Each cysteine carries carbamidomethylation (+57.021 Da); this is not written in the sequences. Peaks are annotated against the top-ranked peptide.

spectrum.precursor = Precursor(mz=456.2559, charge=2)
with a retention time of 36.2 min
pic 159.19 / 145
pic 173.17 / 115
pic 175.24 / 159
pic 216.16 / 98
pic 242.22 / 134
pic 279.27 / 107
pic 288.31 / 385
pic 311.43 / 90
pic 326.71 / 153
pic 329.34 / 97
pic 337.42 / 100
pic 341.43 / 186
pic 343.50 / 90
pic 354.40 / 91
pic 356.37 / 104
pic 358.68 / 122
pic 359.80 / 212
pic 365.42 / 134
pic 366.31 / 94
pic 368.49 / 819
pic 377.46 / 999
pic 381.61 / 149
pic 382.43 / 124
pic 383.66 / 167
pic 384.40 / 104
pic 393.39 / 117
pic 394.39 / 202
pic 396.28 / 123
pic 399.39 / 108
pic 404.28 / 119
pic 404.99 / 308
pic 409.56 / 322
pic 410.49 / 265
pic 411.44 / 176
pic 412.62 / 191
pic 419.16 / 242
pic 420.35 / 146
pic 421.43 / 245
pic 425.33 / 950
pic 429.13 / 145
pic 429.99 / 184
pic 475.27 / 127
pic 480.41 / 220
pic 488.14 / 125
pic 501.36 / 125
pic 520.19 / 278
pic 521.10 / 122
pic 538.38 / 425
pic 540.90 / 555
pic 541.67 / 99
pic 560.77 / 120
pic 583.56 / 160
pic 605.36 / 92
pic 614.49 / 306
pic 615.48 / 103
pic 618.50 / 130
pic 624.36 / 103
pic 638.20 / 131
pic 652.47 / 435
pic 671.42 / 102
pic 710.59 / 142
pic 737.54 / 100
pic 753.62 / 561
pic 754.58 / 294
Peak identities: 175.24 y1 +R; 288.31 y2 +L; 425.33 y3 +H; 538.38 y4 +L; 652.47 y5 +N; 753.62 y6 +T; 377.46 y6++; 159.19 b2 +SA; 624.36 b6; 737.54 b7 +L; 242.22 b3-H2O; 754.58 y6 isotope
First choice: SATNLHLR
Probability: 99%
Modifications: none; Formula: C38H66N14O12; Mass error: -1.3 ppm; Matched intensity: 34%; Bond coverage: 6 of 7; Protein match: Pre-mRNA-processing-splicing factor 8 (Prp8, A1Z8U0)

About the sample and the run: The sample was obtained from Drosophila melanogaster. Sample details: strain: S2; material: cells, immunoprecipitated gel band. The peptides come from proteins digested with trypsin. The instrument in this experiment was LTQ Orbitrap Elite; ions were fragmented by CID. Fragment masses are of low resolution, good to about 0.5 m/z.